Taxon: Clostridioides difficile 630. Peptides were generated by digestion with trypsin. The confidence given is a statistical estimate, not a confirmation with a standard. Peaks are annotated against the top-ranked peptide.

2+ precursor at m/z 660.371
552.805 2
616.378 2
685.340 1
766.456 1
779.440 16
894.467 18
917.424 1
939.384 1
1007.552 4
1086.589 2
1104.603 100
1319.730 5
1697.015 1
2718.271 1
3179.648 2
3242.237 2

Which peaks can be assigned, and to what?
- 616.378: y5
- 779.440: y6 +Y
- 894.467: y7 +D
- 1007.552: y8 +I
- 1104.603: y9 +P
- 552.805: y9^2
- 1086.589: y9-H2O
- 1319.730: parent

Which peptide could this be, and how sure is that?
SKPIDYTVLQR
Confidence in the match: very strong

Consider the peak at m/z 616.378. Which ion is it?
At m/z 616.378 the ion is y5, which denotes the last 5 residues (TVLQR), charge 1+.

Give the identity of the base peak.
Assignment for m/z 1104.603: y9, i.e. the last 9 residues (PIDYTVLQR), charge 1+.

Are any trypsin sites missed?
No missed sites.